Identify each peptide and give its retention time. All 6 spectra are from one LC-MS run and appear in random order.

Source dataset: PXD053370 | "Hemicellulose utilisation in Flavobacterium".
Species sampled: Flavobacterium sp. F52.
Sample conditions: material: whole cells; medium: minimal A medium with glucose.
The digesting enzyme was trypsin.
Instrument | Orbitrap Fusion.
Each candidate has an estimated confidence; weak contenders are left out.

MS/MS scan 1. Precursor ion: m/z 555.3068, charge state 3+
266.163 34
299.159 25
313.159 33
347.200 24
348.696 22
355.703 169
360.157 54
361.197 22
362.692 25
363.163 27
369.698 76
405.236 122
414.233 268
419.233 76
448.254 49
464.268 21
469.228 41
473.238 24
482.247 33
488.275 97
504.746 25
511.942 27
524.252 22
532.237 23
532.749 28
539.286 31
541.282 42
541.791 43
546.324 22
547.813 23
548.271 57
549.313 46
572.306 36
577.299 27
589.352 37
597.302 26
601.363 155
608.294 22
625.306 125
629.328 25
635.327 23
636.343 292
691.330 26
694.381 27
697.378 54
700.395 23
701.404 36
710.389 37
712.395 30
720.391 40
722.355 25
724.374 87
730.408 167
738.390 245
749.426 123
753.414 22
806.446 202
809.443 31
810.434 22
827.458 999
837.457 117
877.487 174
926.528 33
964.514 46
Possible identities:
1. HKPDFIVPEIEAIR (prob. 99%)
Fragment annotation:
488.275	y4
601.363	y5
730.408	y6
827.458	y7
414.233	y7 2+
926.528	y8
266.163	b2
625.306	b5
313.159	b5 2+
738.390	b6
369.698	b6 2+
837.457	b7
419.233	b7 2+
712.395	y6-H2O
809.443	y7-H2O
810.434	y7-NH3
469.228	internal PEIE
473.238	internal PDFI
572.306	internal PDFIV
tR = 34.9 min

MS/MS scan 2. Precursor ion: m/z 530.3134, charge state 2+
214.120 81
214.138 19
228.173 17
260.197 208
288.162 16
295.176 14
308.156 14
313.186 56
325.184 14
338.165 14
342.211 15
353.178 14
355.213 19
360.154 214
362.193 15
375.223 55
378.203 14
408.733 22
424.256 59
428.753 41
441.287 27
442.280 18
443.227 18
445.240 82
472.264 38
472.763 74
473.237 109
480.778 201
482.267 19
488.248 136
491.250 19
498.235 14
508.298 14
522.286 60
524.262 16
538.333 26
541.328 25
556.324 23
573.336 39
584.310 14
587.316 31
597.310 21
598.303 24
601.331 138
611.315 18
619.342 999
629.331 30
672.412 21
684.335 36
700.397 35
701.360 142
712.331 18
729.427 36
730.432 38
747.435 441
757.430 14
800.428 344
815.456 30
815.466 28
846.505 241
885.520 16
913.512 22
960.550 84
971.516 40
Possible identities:
1. VNVKPFDIK (prob. 99%)
Fragment annotation:
260.197	y2
375.223	y3
522.286	y4
619.342	y5
747.435	y6
846.505	y7
960.550	y8
480.778	y8 2+
214.120	b2
313.186	b3
538.333	b5
800.428	b7
913.512	b8
601.331	y5-H2O
729.427	y6-H2O
472.264	y8-NH3 2+
295.176	b3-H2O
424.256	b4-NH3
885.520	a8
342.211	internal NVK
360.154	internal PFD
473.237	internal PFDI
488.248	internal KPFD
tR = 24.2 min

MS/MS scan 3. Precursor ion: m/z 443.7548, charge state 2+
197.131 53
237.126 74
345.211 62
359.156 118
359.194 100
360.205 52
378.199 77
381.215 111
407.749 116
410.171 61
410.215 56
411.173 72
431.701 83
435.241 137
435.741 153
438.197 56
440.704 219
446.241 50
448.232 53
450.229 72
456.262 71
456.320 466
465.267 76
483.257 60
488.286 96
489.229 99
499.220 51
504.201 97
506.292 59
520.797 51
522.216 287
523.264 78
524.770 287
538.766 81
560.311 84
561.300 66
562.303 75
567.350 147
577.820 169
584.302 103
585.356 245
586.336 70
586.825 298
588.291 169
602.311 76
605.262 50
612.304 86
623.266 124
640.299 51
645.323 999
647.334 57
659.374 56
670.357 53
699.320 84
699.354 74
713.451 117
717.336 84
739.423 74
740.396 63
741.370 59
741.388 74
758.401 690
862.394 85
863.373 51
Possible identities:
1. KIYTYAK (prob. 90%)
Fragment annotation:
381.215	y3
645.323	y5
758.401	y6
506.292	b4
740.396	b6
741.388	y6-NH3
488.286	b4-H2O
435.241	p-NH3 2+
378.199	internal IYT
499.220	internal YTYA
tR = 12.4 min

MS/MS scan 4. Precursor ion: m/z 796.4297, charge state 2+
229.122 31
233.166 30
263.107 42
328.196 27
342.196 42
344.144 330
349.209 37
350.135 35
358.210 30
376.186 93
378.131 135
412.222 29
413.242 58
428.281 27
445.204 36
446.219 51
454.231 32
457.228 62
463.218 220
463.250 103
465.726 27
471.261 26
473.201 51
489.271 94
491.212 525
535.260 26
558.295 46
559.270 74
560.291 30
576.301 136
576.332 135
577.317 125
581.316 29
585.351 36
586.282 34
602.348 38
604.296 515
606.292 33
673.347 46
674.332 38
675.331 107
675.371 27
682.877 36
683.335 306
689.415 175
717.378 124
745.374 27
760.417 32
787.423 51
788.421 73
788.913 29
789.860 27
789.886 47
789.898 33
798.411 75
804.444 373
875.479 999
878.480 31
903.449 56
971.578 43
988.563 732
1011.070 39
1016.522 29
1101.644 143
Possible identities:
1. LDDFLLADILNTTK (prob. 99%)
Fragment annotation:
349.209	y3
463.250	y4
576.332	y5
689.415	y6
804.444	y7
875.479	y8
988.563	y9
1101.644	y10
344.144	b3
491.212	b4
604.296	b5
717.378	b6
788.421	b7
903.449	b8
1016.522	b9
446.219	y4-NH3
473.201	b4-H2O
586.282	b5-H2O
463.218	a4
576.301	a5
760.417	a7
787.423	p-H2O 2+
376.186	internal DFL
378.131	internal DDF
489.271	internal DFLL
tR = 45.5 min

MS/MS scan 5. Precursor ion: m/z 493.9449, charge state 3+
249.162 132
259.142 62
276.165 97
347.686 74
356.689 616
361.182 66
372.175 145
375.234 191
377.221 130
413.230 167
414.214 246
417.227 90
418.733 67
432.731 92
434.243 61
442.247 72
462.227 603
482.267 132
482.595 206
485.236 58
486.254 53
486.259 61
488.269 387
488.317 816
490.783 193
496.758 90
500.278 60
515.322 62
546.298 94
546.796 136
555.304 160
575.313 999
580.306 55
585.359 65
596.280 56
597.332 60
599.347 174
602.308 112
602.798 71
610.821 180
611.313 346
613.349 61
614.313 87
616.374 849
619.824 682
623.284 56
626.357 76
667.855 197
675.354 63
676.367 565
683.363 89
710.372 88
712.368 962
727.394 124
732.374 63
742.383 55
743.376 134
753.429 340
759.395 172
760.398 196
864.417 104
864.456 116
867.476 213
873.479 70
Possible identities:
1. KLEEINHQLVTR (prob. 99%)
Fragment annotation:
276.165	y2
375.234	y3
488.317	y4
616.374	y5
753.429	y6
377.221	y6 2+
867.476	y7
434.243	y7 2+
490.783	y8 2+
555.304	y9 2+
619.824	y10 2+
676.367	y11 2+
613.349	b5
727.394	b6
864.456	b7
432.731	b7 2+
496.758	b8 2+
259.142	y2-NH3
599.347	y5-NH3
546.298	y9-H2O 2+
546.796	y9-NH3 2+
610.821	y10-H2O 2+
611.313	y10-NH3 2+
667.855	y11-NH3 2+
710.372	b6-NH3
585.359	a5
488.269	p-NH3 3+
372.175	internal LEE
tR = 16.8 min

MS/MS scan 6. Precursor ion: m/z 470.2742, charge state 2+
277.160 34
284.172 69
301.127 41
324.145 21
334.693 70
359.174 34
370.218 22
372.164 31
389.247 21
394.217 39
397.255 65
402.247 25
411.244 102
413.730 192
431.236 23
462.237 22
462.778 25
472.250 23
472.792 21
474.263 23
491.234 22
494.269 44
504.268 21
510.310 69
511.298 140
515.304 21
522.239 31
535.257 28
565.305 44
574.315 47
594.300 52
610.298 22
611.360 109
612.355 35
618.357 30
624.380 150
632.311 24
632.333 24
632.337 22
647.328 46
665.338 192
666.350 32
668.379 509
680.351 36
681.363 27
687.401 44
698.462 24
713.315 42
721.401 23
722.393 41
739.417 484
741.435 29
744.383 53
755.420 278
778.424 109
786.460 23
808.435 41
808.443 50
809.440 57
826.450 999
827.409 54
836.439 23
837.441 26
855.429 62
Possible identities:
1. IAMINIHK (prob. 99%)
Fragment annotation:
284.172	y2
397.255	y3
511.298	y4
624.380	y5
755.420	y6
826.450	y7
413.730	y7 2+
494.269	y4-NH3
809.440	y7-NH3
411.244	b4-H2O
359.174	internal MIN
Likely also present: YLAYHFK, 2+, precursor 471.25. Ions: y3 431.236, y4 594.300, y5 665.338, y6 778.424
tR = 21.9 min